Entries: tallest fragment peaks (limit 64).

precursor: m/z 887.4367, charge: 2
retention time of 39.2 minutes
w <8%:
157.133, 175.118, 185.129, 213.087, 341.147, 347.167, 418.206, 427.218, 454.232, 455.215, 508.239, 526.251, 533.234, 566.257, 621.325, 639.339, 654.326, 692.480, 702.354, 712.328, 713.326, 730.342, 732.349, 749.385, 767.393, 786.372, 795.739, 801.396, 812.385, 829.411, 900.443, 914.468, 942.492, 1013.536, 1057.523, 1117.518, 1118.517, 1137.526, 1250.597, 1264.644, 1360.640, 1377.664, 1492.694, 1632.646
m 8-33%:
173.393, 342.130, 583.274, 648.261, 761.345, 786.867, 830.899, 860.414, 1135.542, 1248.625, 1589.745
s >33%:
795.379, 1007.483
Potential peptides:
* LAPDQ(+0.98)LQFVIDDAGDR (0.99)
Modifications: deamidation on Q5
Bond coverage: 14 of 15
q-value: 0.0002
Protein: Long-chain-fatty-acid--CoA ligase (FEAC_23600, A0A0D8FRX7)
Location: 99-114
Taxon: Ferrimicrobium acidiphilum
Assignments:
- 175.118: y1
- 347.167: y3
- 418.206: y4
- 533.234: y5
- 648.261: y6
- 761.345: y7
- 860.414: y8
- 1007.483: y9
- 1135.542: y10
- 1248.625: y11
- 1377.664: y12
- 1492.694: y13
- 1589.745: y14
- 795.379: y14^2+
- 830.899: y15^2+
- 185.129: b2
- 526.251: b5
- 639.339: b6
- 767.393: b7
- 914.468: b8
- 1013.536: b9
- 1117.518: y10-H2O
- 1118.517: y10-NH3
- 1360.640: y12-NH3
- 786.372: y14-H2O^2+
- 786.867: y14-NH3^2+
- 508.239: b5-H2O
- 621.325: b6-H2O
- 749.385: b7-H2O
- 157.133: a2
- 213.087: int PD
- 342.130: int PDQ(+0.98)
- 455.215: int PDQ(+0.98)L
- 583.274: int PDQ(+0.98)LQ
- 730.342: int PDQ(+0.98)LQF

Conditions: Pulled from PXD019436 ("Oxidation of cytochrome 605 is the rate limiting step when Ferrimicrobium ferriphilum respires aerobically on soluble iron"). This sample is of Ferrimicrobium acidiphilum DSM 19497 origin. The sample: run type: fraction series; strain: DSM 19497; material: cells; fraction: basic reverse phase fraction 07. Peptides were generated by digestion with trypsin. Note that the data were acquired on Orbitrap Fusion with HCD fragmentation.